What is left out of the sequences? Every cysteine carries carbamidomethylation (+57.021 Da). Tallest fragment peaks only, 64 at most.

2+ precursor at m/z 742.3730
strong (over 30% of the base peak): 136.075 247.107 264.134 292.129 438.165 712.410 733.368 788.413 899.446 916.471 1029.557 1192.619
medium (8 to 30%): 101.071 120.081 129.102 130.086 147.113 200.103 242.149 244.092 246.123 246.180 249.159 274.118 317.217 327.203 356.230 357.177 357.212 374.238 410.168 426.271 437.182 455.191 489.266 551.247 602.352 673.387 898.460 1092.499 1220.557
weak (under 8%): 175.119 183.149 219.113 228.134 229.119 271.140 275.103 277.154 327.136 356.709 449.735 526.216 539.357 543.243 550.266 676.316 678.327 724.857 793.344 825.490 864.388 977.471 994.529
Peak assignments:
147.113  y1
246.180  y2
374.238  y3
489.266  y4
602.352  y5
673.387  y6
788.413  y7
916.471  y8
1029.557  y9
1192.619  y10
292.129  b2
455.191  b3
129.102  y1-H2O
130.086  y1-NH3
356.230  y3-H2O
357.212  y3-NH3
898.460  y8-H2O
899.446  y8-NH3
449.735  y8-H2O++
274.118  b2-H2O
275.103  b2-NH3
437.182  b3-H2O
438.165  b3-NH3
550.266  b4-H2O
551.247  b4-NH3
678.327  b5-H2O
793.344  b6-H2O
864.388  b7-H2O
977.471  b8-H2O
1092.499  b9-H2O
1220.557  b10-H2O
101.071  a1
264.134  a2
733.368  precursor-H2O++
228.134  internal QV
229.119  internal LD
242.149  internal LQ
244.092  internal QD
249.159  internal YL-CO
277.154  internal YL
327.136  internal YY
357.177  internal LQD
136.075  immonium Y
Candidate peptides:
#1 QYYLQDALDQVK, secure, 99%
Modifications: none | Elemental formula: C67H102N16O22 | Mass error: -2.7 ppm | Backbone bonds with an ion: 10 of 11 | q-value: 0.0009

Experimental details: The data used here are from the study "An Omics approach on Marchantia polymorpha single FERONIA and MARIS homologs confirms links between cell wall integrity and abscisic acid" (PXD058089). The material is from Marchantia polymorpha. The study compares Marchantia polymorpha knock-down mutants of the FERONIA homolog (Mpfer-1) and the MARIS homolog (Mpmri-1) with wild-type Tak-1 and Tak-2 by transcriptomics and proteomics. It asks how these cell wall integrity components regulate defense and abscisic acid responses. Recorded for this sample: run type: fraction series; material: thallus with rhizoids; pooled conditions: Tak-1, Tak-2, Mpfer-1, Mpmri-1; extract: strong cation exchange fractionation; fraction: SCX fraction 5. Proteins were proteolysed with trypsin. Recorded with HCD fragmentation (instrument: Q Exactive Plus).